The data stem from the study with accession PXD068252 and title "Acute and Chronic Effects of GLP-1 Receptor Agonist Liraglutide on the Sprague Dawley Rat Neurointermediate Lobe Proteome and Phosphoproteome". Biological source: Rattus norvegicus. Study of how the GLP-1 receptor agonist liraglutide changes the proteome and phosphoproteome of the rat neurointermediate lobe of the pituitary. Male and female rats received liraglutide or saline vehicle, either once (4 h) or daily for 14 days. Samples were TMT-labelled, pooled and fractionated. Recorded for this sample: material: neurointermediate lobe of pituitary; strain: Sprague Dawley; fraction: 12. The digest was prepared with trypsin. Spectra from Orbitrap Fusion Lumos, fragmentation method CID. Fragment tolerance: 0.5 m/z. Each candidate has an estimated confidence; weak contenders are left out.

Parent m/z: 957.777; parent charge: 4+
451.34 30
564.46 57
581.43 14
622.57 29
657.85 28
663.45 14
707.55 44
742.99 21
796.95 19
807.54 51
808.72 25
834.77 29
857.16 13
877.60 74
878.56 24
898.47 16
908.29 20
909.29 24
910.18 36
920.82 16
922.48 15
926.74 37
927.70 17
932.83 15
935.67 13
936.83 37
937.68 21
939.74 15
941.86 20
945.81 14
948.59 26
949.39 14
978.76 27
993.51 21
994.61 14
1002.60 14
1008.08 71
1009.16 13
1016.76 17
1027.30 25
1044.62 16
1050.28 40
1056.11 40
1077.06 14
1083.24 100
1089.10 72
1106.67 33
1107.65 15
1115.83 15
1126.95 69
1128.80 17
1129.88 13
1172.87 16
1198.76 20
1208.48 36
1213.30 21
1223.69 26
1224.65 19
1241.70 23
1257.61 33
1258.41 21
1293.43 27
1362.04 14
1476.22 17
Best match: (+304.21)-SC(+57.02)GTIGLIHAVANNQDK(+304.21)LEFEDGSVLK(+304.21)
Confidence in the match: very high, 99%
Modifications: a TMTpro tag on the N-terminus, carbamidomethylation on C2, a TMTpro tag on K17 and a TMTpro tag on K27
Chemical formula: C149[13C]21H278N38[15N]6O52S
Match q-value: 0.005
Order not shown by the fragments: S1-L7, Q15-D16, G23-S24
Ions assigned: y1 (451.34), y2 (564.46), a3 (581.43), b9^2 (622.57), b10^2 (657.85), y3 (663.45), b11^2 (707.55), b12^2 (742.99), b17^3 (796.95), y5 (807.54), y5 iso1 (808.72), b18^3 (834.77), b14^2 (857.16), b19^3 (877.60), y19^3 (908.29), y6 (922.48), b20^3 (926.74), b16^2 (978.76), b7 (993.51), b7 iso1 (994.61), b22^3 (1008.08), b24^3 (1056.11), b25^3 (1089.10), b8 (1106.67), b8 iso1 (1107.65), y14^2 (1115.83), b26^3 (1126.95), y15^2 (1172.87), y8 (1198.76), y16^2 (1208.48), y17^2 (1257.61), y18^2 (1293.43), y19^2 (1362.04)